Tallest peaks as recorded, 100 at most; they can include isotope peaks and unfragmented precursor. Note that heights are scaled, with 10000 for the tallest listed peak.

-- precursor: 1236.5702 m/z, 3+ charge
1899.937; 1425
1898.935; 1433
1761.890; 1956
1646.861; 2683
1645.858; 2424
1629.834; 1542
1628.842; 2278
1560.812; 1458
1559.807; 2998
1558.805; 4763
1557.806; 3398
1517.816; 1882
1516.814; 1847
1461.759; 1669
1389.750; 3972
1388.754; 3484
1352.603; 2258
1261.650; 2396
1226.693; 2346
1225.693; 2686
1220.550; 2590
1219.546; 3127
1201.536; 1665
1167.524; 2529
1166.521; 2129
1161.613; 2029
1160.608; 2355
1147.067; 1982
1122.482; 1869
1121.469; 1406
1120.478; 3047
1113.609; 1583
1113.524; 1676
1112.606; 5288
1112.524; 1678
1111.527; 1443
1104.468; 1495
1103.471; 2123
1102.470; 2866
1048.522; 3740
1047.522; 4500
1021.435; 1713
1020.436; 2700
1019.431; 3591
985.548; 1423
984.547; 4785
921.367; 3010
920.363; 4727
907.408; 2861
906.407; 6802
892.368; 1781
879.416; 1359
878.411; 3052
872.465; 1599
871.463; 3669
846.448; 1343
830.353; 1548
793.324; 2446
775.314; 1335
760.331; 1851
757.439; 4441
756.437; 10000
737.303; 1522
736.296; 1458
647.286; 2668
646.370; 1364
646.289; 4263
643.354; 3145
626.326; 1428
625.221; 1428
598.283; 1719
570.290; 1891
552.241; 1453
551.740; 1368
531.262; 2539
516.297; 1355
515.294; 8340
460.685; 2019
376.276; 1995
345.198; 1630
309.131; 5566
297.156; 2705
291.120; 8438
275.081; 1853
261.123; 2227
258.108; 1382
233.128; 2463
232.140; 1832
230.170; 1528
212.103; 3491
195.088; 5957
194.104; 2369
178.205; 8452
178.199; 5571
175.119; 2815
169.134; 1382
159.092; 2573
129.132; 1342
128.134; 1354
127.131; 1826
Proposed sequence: HGNPNSEGLPYWPVM[Oxidation]DHDEQYLQLDIQPSVGR [favoured, 80%]
Peaks accounted for: reporter = 127.131, reporter = 128.134, reporter = 129.132, imm(W) = 159.092, y1+ = 175.119, b2+ = 195.088, y2+ = 232.140, b3-H2O+ = 291.120, b3+ = 309.131, y5+ = 515.294, y5+ M+1 = 516.297, internal PNSEGL = 598.283, y6-NH3+ = 626.326, y6+ = 643.354, b7+ = 736.296, y7+ = 756.437, y7+ M+1 = 757.439, b8-H2O+ = 775.314, b8+ = 793.324, y8+ = 871.463, y8+ M+1 = 872.465, a9+ = 878.411, a9+ M+1 = 879.416, b9+ = 906.407, b9+ M+1 = 907.408, y9+ = 984.547, y9+ M+1 = 985.548, y10+ = 1112.606, y10+ M+1 = 1113.609, b11+ = 1166.521, b11+ M+1 = 1167.524, y11+ = 1225.693, y11+ M+1 = 1226.693, b12+ = 1352.603, y12+ = 1388.754, y12+ M+1 = 1389.750, y13+ = 1516.814, y13+ M+1 = 1517.816, y14-NH3+ = 1628.842, y14-NH3+ M+1 = 1629.834, y14+ = 1645.858, y14+ M+1 = 1646.861

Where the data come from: Sample source (organism): Mus musculus. Sample details: run type: fraction series; material: liver; genotype: Hlcs floxed; time: 24 h fasted; tmt mix: eGFP-injected control and iCre-injected Hlcs liver knockout; fraction: 20. The proteins underwent trypsin digestion. MS instrument: Orbitrap Fusion Lumos | fragmentation: HCD.